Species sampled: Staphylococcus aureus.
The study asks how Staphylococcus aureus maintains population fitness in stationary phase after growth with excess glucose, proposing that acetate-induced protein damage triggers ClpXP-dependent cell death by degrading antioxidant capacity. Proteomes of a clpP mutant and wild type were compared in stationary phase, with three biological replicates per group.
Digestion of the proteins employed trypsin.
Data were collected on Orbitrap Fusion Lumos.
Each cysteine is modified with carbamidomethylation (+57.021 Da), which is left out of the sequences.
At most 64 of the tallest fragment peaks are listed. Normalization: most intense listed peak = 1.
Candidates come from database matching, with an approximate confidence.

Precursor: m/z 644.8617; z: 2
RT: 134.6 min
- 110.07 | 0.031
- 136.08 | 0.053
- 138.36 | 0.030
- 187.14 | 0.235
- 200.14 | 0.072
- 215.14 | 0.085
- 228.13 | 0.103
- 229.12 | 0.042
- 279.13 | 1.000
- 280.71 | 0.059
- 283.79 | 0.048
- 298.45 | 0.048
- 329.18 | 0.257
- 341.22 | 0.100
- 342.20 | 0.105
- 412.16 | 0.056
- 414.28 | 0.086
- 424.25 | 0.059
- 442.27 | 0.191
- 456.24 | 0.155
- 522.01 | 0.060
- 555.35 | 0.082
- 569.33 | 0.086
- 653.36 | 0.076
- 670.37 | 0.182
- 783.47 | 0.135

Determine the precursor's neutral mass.
1287.709 Da, the result of (m/z minus 1.00728) times 2.

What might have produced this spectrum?
TLNLIDILNPY (confidence 0.99)

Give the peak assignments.
279.13  y2
329.18  b3
187.14  a2
442.27  b4
670.37  b6
456.24  internal NLID
783.47  b7
342.20  internal LID
228.13  internal LN
341.22  internal LNL
215.14  b2
555.35  b5
653.36  b6-NH3
200.14  internal LN-CO
424.25  b4-H2O
136.08  immonium Y
229.12  internal ID

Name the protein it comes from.
DEAD-box ATP-dependent RNA helicase CshB (cshB, A0A6G4Q2H8), residues 234 to 244.

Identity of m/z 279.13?
m/z 279.13 = y2; the last 2 residues (PY), charge 1+.